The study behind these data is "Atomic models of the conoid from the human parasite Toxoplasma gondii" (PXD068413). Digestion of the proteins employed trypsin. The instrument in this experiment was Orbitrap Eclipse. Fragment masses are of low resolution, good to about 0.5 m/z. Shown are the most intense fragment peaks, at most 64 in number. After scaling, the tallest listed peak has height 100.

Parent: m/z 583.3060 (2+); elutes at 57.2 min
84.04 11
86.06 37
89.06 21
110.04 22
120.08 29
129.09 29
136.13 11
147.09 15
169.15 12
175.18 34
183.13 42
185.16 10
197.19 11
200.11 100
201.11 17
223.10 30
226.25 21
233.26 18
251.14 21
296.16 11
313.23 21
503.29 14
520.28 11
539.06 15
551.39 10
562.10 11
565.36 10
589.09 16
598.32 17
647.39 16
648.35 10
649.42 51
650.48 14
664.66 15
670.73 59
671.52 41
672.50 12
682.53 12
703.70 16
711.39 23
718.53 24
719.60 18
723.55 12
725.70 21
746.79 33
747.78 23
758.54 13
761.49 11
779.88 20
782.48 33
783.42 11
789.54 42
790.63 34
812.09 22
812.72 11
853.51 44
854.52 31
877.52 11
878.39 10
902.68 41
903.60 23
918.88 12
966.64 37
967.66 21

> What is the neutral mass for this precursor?
Taking the proton mass 1.00728 off the m/z and then multiplying by 2 gives 1164.597 Da.

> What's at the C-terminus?
It is arginine (R).

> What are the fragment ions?
175.18 y(1) +R; 598.32 y(4) +EM[+15.9949]F; 711.39 y(5) +L; 782.48 y(6) +A; 853.51 y(7) +A; 966.64 y(8) +I; 200.11 b(2) +AQ; 313.23 b(3) +I; 183.13 b(2)-NH3; 296.16 b(3)-NH3; 551.39 b(6)-NH3; 86.06 imm. L/I; 120.08 imm. F; 783.42 y(6) 13C; 854.52 y(7) 13C; 967.66 y(8) 13C

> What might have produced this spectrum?
AQIAALEM[+15.9949]FR
Reliability: very strong

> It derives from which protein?
Elongation factor Tu (TGME49_262380, A0A125YJ84), residues 410 to 419.

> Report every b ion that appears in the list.
b2 and b3.

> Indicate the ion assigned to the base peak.
The m/z 200.11 peak is b(2), meaning the first 2 residues (AQ), charge 1+.